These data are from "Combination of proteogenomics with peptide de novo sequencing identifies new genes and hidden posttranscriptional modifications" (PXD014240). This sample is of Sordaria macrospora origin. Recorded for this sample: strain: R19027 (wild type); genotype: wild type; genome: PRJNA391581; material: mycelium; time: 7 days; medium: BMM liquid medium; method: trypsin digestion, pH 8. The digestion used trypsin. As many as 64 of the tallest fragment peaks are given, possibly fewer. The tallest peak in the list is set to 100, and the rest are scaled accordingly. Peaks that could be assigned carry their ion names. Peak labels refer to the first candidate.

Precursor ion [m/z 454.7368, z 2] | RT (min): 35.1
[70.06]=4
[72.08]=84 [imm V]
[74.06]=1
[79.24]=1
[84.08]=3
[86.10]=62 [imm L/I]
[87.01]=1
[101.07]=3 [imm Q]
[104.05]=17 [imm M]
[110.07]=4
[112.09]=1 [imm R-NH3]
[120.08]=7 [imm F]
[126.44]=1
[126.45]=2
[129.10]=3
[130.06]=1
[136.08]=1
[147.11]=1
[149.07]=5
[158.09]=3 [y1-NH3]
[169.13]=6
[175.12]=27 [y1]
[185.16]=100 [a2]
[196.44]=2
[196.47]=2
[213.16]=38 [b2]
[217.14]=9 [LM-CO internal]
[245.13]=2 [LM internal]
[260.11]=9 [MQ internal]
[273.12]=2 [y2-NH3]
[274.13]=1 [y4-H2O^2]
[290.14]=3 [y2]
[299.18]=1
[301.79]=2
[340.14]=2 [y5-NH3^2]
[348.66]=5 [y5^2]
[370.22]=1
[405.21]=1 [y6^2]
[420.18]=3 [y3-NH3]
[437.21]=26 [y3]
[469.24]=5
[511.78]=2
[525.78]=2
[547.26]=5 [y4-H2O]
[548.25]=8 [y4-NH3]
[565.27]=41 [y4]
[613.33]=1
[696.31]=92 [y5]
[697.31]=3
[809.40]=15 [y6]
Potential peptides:
  VLMQFDR (prob. 0.99)
Modifications: none
Calculated monoisotopic mass: 907.4586 Da
From protein: Transcription initiation factor IIA subunit 2 (SMACR_04761, A0A8S9A8S0)
Residues: 43-49
Residues the ladder does not order: none